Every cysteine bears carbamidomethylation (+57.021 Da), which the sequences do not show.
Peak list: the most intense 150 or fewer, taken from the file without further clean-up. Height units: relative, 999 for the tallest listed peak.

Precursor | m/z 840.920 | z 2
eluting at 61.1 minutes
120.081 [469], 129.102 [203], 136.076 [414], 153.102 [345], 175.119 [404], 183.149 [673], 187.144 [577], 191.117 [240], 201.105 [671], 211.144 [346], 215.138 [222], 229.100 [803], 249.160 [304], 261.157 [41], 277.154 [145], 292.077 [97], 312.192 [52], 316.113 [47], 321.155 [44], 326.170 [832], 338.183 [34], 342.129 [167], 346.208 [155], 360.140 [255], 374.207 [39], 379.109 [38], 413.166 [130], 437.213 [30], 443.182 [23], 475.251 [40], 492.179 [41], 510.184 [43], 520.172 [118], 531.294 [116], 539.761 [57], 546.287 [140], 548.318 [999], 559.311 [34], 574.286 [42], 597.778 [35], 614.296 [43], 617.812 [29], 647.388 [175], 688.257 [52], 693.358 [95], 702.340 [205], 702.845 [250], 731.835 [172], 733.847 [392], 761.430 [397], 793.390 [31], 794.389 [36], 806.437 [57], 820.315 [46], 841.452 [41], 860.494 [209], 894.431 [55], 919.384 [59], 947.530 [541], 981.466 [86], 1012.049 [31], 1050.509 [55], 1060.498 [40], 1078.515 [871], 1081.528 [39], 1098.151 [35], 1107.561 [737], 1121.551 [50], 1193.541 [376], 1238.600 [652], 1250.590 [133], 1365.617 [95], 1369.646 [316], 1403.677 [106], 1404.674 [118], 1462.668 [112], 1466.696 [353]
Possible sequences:
* TLPMMCSVNVPLYR (high)
Modified residues: only the fixed ones | Intensity explained: 61% | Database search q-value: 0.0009 | Residues whose order the peaks leave open: T1-L2, P11-L12
Peaks accounted for:
136.076 → Imm-Y
175.119 → y1+
183.149 → int(LP-CO)
187.144 → a2+
201.105 → int(PM-CO)
211.144 → int(LP)
215.138 → b2+
229.100 → int(PM)
249.160 → int(LY-CO)
277.154 → int(LY)
292.077 → int(MC)
312.192 → b3+
321.155 → y2-NH3+
338.183 → y2+
360.140 → int(PMM)
374.207 → int(PLY)
379.109 → int(MCS)
520.172 → int(PMMC)
531.294 → y4-NH3+
548.318 → y4+
647.388 → y5+
733.847 → y12++
761.430 → y6+
860.494 → y7+
947.530 → y8+
1107.561 → y9+
1238.600 → y10+
1369.646 → y11+
1466.696 → y12+

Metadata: The protein sample was treated with trypsin for digestion. Measurements were performed with Q Exactive HF as the instrument.